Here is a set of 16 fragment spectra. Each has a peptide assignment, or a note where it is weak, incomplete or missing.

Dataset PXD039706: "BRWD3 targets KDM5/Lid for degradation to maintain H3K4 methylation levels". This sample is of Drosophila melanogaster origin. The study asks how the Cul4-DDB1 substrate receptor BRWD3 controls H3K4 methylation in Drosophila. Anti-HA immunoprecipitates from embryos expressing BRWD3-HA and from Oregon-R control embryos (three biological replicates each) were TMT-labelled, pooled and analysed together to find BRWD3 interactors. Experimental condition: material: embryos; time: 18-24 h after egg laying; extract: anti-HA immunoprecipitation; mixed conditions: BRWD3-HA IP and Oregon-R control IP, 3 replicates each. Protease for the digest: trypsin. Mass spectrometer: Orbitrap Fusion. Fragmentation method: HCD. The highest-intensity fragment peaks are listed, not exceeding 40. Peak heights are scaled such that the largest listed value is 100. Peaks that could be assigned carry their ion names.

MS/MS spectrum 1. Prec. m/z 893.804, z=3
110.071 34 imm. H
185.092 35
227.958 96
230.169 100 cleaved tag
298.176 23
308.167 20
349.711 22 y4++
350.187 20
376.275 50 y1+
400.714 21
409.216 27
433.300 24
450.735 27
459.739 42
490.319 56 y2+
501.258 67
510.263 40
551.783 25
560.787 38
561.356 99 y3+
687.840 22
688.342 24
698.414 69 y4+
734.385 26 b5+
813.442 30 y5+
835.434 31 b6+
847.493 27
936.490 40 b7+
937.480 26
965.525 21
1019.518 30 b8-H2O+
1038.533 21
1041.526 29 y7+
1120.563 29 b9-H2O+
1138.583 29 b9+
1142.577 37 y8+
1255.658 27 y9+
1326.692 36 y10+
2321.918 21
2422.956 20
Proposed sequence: [TMT6plex]-STNTTTTTTITALTNNDHANK[TMT6plex] via the M+1 peak, probability 0.99

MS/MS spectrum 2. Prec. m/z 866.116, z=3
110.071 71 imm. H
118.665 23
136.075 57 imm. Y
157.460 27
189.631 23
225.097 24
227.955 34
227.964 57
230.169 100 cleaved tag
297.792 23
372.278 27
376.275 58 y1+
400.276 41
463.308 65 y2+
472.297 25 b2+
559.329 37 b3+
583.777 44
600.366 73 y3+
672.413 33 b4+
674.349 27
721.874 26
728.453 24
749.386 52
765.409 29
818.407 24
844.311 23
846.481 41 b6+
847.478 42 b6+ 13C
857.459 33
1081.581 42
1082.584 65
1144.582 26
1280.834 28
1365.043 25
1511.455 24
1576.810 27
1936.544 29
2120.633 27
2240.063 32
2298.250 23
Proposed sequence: [TMT6plex]-EISLSSYAAPSQQC[Carbamidomethyl]EIHSK[TMT6plex] via the M+3 peak, probability 0.85

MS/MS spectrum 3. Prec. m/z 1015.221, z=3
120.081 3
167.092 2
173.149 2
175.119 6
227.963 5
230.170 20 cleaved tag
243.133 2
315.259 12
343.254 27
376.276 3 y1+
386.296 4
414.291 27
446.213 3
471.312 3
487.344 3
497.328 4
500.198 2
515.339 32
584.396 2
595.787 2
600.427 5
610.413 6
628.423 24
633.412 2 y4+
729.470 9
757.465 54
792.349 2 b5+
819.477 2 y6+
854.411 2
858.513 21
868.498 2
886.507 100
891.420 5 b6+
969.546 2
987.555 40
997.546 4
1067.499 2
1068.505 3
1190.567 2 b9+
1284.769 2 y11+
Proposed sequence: [TMT6plex]-SSNC[Carbamidomethyl]NVIEGVAVAVEPIVGVGEGTVK[TMT6plex] via the M+1 peak, probability 0.85

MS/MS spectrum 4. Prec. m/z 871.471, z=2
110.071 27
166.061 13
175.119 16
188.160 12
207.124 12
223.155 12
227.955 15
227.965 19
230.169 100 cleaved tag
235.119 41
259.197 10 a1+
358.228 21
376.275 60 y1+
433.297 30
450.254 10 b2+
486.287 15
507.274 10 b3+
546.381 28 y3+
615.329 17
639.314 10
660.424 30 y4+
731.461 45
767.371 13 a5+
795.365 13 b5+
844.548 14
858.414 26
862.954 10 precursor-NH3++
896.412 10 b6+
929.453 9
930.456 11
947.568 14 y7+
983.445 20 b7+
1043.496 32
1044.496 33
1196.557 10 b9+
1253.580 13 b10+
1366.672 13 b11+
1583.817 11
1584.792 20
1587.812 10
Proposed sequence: [TMT6plex]-GYGC[Carbamidomethyl]QTSVNGIK[TMT6plex], probability 0.75

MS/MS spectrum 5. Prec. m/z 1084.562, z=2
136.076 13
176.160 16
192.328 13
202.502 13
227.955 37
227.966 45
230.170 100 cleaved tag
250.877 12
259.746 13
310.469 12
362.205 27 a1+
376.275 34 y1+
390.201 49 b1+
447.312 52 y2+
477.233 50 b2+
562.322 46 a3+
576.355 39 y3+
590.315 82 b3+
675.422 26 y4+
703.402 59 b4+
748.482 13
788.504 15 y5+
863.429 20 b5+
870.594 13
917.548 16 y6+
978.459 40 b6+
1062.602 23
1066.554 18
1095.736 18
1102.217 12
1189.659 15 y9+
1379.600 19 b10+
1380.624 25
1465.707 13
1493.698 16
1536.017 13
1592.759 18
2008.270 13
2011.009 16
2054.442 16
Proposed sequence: [TMT6plex]-C[Carbamidomethyl]SLIC[Carbamidomethyl]DQGSELVEAK[TMT6plex] via the M+1 peak, probability 0.99

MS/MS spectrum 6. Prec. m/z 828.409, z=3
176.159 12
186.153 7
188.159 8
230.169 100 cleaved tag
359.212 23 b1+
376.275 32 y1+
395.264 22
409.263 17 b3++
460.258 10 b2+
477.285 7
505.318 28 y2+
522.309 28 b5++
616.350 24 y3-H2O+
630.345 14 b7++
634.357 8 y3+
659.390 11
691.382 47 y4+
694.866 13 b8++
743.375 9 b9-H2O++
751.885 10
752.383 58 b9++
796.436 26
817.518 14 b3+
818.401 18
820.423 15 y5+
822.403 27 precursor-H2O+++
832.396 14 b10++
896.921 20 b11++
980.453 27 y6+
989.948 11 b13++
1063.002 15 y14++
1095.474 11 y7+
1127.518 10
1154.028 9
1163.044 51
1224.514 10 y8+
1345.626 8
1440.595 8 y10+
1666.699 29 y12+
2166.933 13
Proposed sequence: [TMT6plex]-ETK[TMT6plex]PESEQ[Deamidated]DC[Carbamidomethyl]EGEEK[TMT6plex], probability 0.99

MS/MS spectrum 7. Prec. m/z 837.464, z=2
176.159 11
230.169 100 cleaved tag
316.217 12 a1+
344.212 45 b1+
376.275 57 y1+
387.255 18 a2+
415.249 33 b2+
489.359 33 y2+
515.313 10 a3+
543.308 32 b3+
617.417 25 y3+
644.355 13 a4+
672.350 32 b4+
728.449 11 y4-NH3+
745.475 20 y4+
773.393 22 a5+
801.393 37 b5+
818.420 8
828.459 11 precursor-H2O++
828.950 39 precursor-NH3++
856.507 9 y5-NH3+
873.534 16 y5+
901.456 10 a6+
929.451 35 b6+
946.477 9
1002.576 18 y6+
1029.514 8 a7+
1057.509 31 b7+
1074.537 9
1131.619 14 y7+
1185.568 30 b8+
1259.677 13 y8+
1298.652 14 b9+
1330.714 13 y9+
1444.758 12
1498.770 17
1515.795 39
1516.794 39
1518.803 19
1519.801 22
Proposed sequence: [TMT6plex]-NAQEQ[Deamidated]QQQLK[TMT6plex], probability 0.99

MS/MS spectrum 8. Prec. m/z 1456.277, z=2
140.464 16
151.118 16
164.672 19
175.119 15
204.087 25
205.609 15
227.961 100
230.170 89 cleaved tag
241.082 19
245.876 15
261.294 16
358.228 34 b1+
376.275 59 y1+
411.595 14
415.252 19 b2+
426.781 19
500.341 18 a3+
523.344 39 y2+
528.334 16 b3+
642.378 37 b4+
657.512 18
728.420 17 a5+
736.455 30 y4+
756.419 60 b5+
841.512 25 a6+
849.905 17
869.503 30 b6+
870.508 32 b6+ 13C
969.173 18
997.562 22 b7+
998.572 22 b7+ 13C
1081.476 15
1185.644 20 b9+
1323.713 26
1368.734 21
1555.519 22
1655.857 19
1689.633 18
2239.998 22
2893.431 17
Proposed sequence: [TMT6plex]-QGLNNLQSTAQGFGDITAENVFK[TMT6plex] via the M+1 peak, probability 0.98

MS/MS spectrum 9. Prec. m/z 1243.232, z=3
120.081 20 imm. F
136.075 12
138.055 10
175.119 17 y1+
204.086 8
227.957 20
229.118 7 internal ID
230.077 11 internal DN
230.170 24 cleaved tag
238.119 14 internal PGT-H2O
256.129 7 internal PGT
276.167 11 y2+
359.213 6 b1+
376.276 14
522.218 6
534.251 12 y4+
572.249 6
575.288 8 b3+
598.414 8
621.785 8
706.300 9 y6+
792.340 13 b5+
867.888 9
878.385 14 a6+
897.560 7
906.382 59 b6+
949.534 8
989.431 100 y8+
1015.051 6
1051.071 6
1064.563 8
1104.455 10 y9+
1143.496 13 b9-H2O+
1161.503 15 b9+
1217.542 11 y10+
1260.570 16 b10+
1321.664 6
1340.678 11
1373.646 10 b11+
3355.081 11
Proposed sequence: [TMT6plex]-ESEGC[Carbamidomethyl]NPGTVIDNMLDSASFGVLDPWGDEETR via the M+1 peak, probability 0.85

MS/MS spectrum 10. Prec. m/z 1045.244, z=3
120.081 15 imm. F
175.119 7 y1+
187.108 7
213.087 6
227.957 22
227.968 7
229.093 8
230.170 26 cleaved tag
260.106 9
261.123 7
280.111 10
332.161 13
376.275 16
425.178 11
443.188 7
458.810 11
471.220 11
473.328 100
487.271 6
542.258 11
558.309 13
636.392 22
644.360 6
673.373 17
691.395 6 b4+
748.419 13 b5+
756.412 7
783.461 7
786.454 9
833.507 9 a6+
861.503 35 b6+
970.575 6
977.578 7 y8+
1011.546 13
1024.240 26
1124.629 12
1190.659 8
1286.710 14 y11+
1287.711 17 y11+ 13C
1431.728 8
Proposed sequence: [TMT6plex]-FSINGLPYAVN[Deamidated]LTNLPPDITLNTFIR, probability 0.30; [TMT6plex]-FSINGLPYAVNLTN[Deamidated]LPPDITLNTFIR, probability 0.25; [TMT6plex]-FSINGLPYAVNLTNLPPDITLNTFIR via the M+1 peak, probability 0.05
Either deamidation, or the instrument picked a heavier isotope.

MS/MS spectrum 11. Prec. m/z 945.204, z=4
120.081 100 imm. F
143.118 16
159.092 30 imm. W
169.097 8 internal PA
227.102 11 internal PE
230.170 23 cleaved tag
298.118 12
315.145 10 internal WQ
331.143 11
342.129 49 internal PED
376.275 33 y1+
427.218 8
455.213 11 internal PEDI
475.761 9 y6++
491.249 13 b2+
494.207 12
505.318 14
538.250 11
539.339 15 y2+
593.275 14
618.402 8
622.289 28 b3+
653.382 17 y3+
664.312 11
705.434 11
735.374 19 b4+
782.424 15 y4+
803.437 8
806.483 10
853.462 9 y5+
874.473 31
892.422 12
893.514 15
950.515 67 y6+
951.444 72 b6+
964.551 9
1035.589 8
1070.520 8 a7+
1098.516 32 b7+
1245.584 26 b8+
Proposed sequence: [TMT6plex]-TC[Carbamidomethyl]MITDFFPEDITVEWQWNGQPAENYK[TMT6plex], probability 0.90

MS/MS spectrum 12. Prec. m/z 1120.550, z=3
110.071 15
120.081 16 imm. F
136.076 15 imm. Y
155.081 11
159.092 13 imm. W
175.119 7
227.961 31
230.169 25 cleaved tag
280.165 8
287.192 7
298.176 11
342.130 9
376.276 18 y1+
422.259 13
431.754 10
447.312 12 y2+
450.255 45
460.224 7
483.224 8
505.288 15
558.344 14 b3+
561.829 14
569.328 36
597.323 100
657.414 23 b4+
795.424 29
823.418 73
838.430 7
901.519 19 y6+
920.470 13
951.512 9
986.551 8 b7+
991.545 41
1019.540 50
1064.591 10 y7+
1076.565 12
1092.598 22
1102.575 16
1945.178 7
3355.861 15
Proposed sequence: [TMT6plex]-SIQVPTMFADNWYYYADYPELDAK[TMT6plex] via the M+1 peak, probability 0.85; [TMT6plex]-SIQVPTMFADN[Deamidated]WYYYADYPELDAK[TMT6plex], probability 0.05
Either deamidation, or the instrument picked a heavier isotope.

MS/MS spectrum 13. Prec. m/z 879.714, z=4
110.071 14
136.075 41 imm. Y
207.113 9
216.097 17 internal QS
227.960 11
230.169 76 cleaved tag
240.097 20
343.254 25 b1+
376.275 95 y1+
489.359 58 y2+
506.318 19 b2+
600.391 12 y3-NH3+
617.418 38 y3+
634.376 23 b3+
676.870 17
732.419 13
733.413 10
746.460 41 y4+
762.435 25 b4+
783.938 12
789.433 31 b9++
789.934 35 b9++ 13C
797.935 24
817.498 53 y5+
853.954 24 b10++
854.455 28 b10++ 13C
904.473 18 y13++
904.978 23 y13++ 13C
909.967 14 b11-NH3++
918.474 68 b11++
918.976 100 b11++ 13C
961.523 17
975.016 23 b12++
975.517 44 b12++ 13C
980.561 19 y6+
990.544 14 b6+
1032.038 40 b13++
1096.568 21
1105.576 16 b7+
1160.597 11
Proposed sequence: [TMT6plex]-LYQQLDDK[TMT6plex]DEEINQQSQYAEQLK[TMT6plex] via the M+2 peak, probability 0.90; [TMT6plex]-LYQQLDDK[TMT6plex]DEEINQ[Deamidated]QSQYAEQLK[TMT6plex] via the M+1 peak, probability 0.05
Either deamidation, or the instrument picked a heavier isotope.

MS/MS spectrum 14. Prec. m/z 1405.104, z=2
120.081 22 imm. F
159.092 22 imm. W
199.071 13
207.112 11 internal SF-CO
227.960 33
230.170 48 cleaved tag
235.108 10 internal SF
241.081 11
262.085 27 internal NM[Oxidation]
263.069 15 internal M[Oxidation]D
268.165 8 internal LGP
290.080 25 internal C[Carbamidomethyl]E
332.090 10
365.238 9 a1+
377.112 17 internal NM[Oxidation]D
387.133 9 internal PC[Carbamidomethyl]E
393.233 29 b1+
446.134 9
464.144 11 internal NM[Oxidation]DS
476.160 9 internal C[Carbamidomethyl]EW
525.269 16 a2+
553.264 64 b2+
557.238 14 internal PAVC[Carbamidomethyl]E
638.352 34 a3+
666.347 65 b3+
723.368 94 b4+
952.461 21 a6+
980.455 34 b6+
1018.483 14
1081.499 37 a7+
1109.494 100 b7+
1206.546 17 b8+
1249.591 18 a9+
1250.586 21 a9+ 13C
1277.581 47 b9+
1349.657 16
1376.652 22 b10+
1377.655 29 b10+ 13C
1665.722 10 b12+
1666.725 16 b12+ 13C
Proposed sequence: [TMT6plex]-YC[Carbamidomethyl]LGPC[Carbamidomethyl]EPAVC[Carbamidomethyl]EWNM[Oxidation]DSFESL, probability 0.70; [TMT6plex]-YC[Carbamidomethyl]LGPC[Carbamidomethyl]EPAVC[Carbamidomethyl]EW[Oxidation]NMDSFESL, probability 0.15
Same sequence; the site is what is uncertain.

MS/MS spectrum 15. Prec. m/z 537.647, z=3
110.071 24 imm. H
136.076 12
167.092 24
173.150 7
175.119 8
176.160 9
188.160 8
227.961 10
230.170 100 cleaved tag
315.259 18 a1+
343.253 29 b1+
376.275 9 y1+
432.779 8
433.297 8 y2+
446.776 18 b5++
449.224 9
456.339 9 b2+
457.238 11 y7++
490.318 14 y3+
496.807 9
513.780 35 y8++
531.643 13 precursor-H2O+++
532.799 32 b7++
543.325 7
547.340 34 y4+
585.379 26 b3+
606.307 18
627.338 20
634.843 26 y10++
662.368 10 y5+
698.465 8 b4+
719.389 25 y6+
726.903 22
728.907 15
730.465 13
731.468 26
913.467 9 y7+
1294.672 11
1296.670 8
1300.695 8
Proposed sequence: [TMT6plex]-LLELH[Carbamidomethyl]GDGGGK[TMT6plex], probability 0.75

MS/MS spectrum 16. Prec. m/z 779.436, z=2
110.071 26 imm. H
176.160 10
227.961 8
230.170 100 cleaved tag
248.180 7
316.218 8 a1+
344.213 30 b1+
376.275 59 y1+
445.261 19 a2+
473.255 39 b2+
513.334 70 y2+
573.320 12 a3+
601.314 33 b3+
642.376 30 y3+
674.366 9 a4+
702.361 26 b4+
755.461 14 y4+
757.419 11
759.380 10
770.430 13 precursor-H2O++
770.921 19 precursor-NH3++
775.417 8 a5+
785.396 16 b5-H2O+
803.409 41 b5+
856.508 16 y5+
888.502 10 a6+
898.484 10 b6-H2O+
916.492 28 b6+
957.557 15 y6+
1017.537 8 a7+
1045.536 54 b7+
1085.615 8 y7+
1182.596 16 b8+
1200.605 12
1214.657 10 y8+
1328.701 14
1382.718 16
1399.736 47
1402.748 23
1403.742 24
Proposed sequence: [TMT6plex]-NQ[Deamidated]QTTIEHK[TMT6plex], probability 0.99